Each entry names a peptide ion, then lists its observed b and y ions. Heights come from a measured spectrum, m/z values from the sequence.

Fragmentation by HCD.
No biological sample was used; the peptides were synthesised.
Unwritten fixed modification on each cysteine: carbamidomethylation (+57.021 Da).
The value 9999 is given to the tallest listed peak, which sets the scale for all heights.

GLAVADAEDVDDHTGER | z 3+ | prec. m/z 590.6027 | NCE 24
171.113   2261 (b2)
175.119   244 (y1)
242.150   2959 (b3)
341.218   727 (b4)
412.255   352 (b5)
622.263   1297 (y11 2+)
679.776   3076 (y12 2+)
714.317   350 (y6)
715.295   9999 (y13 2+)
764.829   3581 (y14 2+)
800.348   3086 (y15 2+)
829.344   440 (y7)
928.412   362 (y8)
1043.439   314 (y9)

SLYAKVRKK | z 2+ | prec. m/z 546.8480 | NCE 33
147.113   8691 (y1)
201.123   4314 (b2)
364.187   4060 (b3)
431.309   4301 (y3)
446.790   9999 (y7 2+)
658.472   5751 (y5)
729.509   5864 (y6)
892.573   9550 (y7)

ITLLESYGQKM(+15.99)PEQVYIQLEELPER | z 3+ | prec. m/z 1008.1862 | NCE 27
175.119   774 (y1)
215.139   1111 (b2)
328.223   1255 (b3)
401.214   4719 (y3)
441.307   689 (b4)
507.267   223 (y8 2+)
514.298   2007 (y4)
563.809   157 (y9 2+)
570.350   612 (b5)
643.341   1516 (y5)
645.340   179 (y10 2+)
689.358   351 (b12 2+)
753.879   428 (b13 2+)
772.384   2968 (y6)
817.908   1099 (b14 2+)
820.445   250 (b7)
867.443   1540 (b15 2+)
871.952   332 (y14 2+)
885.468   2459 (y7)
948.974   512 (b16 2+)
1005.516   610 (b17 2+)
1005.525   610 (b9)
1009.517   9999 (y16 2+)
1013.526   3759 (y8)
1102.057   536 (y18 2+)
1126.610   2568 (y9)
1133.620   430 (b10)
1227.104   370 (y20 2+)
1280.656   1131 (b11)
1289.674   3298 (y10)
1388.742   851 (y11)
1506.751   379 (b13)
1516.801   383 (y12)

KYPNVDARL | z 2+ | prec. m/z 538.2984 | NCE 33
132.102   43 (y1)
288.203   89 (y2)
292.166   945 (b2)
359.240   2342 (y3)
392.719   2561 (y7 2+)
472.751   31 (b8 2+)
474.251   877 (y8 2+)
474.267   877 (y4)
573.336   644 (y5)
687.378   1250 (y6)
717.357   195 (b6)
784.431   9999 (y7)
947.495   1471 (y8)

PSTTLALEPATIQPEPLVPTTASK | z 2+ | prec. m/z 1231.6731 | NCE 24
147.113   55 (y1)
185.092   41 (b2)
234.145   267 (y2)
286.140   138 (b3)
305.182   255 (y3)
387.187   436 (b4)
406.230   257 (y4)
500.271   1081 (b5)
507.277   93 (y5)
571.309   2198 (b6)
604.330   9999 (y6)
684.393   2248 (b7)
703.398   708 (y7)
813.435   7831 (b8)
816.483   43 (y8)
825.459   328 (y16 2+)
889.980   105 (y17 2+)
910.488   224 (b9)
913.535   1694 (y9)
946.522   70 (y18 2+)
981.525   527 (b10)
982.041   59 (y19 2+)
1038.583   75 (y20 2+)
1042.578   73 (y10)
1082.573   519 (b11)
1089.107   22 (y21 2+)
1139.631   3293 (y11)
1195.657   1174 (b12)
1267.689   1533 (y12)
1323.715   1576 (b13)
1380.773   570 (y13)
1420.768   21 (b14)
1481.821   475 (y14)
1549.811   442 (b15)
1552.858   179 (y15)
1649.911   6357 (y16)
1759.948   173 (b17)
1778.953   1123 (y17)
1859.016   1411 (b18)
1892.037   478 (y18)
1963.075   301 (y19)

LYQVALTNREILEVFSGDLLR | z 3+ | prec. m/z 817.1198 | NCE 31
175.119   2300 (y1)
277.155   2751 (b2)
288.203   1195 (y2)
401.287   1489 (y3)
405.213   4924 (b3)
504.282   1893 (b4)
573.336   1765 (y5)
575.319   1506 (b5)
594.822   1301 (b10 2+)
660.367   4067 (y6)
807.436   8129 (y7)
830.954   1557 (y14 2+)
881.478   2734 (y15 2+)
906.504   3625 (y8)
938.020   4174 (y16 2+)
939.012   1739 (b16 2+)
973.539   9999 (y17 2+)
1023.073   8012 (y18 2+)
1035.547   2424 (y9)
1087.102   3076 (y19 2+)
1148.631   1407 (y10)
1188.637   1938 (b10)

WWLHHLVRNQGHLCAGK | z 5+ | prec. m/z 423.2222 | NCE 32
147.113   6718 (y1)
204.134   6708 (y2)
274.647   1313 (y5 2+)
275.171   4780 (y3)
343.176   822 (y6 2+)
413.884   1763 (y11 3+)
435.202   9867 (y4)
451.579   3764 (y12 3+)
497.265   9999 (y13 3+)
542.951   4814 (y14 3+)
548.286   6362 (y5)
580.646   525 (y15 3+)
613.311   2719 (b14 3+)
620.322   3462 (y11 2+)
621.836   837 (b9 2+)
676.864   7011 (y12 2+)
745.394   5556 (y13 2+)

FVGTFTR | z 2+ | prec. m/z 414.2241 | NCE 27
175.119   1554 (y1)
247.144   1046 (b2)
405.213   347 (b4)
524.283   351 (y4)
581.304   9999 (y5)
680.373   1202 (y6)

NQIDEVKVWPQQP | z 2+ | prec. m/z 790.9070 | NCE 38
116.071   2583 (y1)
243.109   9999 (b2)
244.129   666 (y2)
356.193   2359 (b3)
372.188   202 (y3)
469.241   2199 (y4)
471.220   768 (b4)
600.262   1200 (b5)
613.314   148 (y10 2+)
655.320   1072 (y5)
699.331   814 (b6)
754.388   144 (y6)
882.483   278 (y7)
926.494   1391 (b8)
981.552   261 (y8)
1112.573   690 (b9)
1225.621   124 (y10)